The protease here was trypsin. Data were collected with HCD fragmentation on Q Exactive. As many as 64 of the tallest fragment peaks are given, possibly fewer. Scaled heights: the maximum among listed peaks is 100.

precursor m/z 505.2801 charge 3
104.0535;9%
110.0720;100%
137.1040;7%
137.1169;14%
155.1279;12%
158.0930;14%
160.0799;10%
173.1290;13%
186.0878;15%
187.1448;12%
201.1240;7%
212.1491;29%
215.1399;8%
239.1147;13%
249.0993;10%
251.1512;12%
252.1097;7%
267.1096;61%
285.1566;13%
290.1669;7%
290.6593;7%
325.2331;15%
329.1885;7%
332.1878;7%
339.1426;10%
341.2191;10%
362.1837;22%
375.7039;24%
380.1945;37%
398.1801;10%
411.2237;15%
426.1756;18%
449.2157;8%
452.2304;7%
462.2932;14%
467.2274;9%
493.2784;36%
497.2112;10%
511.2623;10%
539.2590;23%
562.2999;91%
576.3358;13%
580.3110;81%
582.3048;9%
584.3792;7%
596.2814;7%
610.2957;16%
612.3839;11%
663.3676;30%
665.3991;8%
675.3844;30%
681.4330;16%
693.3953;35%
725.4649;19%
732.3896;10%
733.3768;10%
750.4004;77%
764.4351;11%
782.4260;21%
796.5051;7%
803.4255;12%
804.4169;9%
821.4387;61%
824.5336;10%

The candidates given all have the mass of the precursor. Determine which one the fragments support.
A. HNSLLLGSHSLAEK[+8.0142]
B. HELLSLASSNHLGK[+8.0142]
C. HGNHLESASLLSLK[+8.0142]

B = HELLSLASSNHLGK[+8.0142].

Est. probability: 0.99
Annotation:
| m/z | ion |
|---|---|
| 155.1279 | y1 |
| 212.1491 | y2 |
| 325.2331 | y3 |
| 462.2932 | y4 |
| 576.3358 | y5 |
| 663.3676 | y6 |
| 332.1878 | y6++ |
| 750.4004 | y7 |
| 375.7039 | y7++ |
| 821.4387 | y8 |
| 411.2237 | y8++ |
| 267.1096 | b2 |
| 380.1945 | b3 |
| 493.2784 | b4 |
| 580.3110 | b5 |
| 290.6593 | b5++ |
| 693.3953 | b6 |
| 764.4351 | b7 |
| 137.1169 | y1-H2O |
| 732.3896 | y7-H2O |
| 733.3768 | y7-NH3 |
| 803.4255 | y8-H2O |
| 804.4169 | y8-NH3 |
| 249.0993 | b2-H2O |
| 362.1837 | b3-H2O |
| 562.2999 | b5-H2O |
| 675.3844 | b6-H2O |
| 239.1147 | a2 |
| 665.3991 | a6 |
| 173.1290 | internal-LS-CO |
| 201.1240 | internal-LS |
| 251.1512 | internal-HL |
| 252.1097 | internal-NH |
| 339.1426 | internal-SNH |
| 426.1756 | internal-SSNH |
| 110.0720 | Imm-H |